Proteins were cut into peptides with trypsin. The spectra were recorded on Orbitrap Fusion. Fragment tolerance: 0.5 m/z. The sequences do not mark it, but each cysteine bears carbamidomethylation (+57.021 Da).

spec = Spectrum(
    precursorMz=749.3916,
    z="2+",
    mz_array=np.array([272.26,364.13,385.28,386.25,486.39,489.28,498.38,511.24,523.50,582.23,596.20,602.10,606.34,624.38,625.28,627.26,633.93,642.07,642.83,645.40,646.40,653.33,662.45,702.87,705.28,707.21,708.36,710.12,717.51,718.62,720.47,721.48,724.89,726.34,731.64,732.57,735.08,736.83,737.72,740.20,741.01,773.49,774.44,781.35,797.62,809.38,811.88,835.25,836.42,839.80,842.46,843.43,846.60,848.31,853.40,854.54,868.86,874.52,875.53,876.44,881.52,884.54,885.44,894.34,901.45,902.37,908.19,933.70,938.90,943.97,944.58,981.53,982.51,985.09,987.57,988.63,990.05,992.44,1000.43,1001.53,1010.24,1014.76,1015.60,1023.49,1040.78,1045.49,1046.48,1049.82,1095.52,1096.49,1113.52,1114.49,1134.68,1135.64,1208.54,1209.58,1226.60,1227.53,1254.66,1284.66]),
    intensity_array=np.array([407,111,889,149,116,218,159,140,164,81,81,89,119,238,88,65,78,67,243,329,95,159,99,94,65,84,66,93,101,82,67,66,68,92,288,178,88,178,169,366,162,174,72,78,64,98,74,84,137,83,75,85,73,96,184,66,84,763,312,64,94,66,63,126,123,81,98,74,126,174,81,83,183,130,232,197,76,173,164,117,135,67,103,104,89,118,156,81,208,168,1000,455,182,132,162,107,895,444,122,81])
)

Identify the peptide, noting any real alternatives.
M[Oxidation]SEFITQFILPR (0.99)

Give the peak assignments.
ion	m/z
b9	1113.52
b10	1226.60
y3	385.28
y7	874.52
b9 isotope	1114.49
b10 isotope	1227.53
y2	272.26
prec-H2O++	740.20
y5	645.40
y7 isotope	875.53
b5	624.38
y8	987.57
b9-H2O	1095.52
b7	853.40
b8-H2O	982.51
y9	1134.68
y6	773.49
b8	1000.43
b10-H2O	1208.54
y4	498.38
y3 isotope	386.25
b4	511.24
y9 isotope	1135.64
b5-H2O	606.34
b8 isotope	1001.53
b3	364.13
y5 isotope	646.40
b5 isotope	625.28
a5	596.20
y6 isotope	774.44
b7 isotope	854.54

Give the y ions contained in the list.
y2, y3, y4, y5, y6, y7, y8 and y9.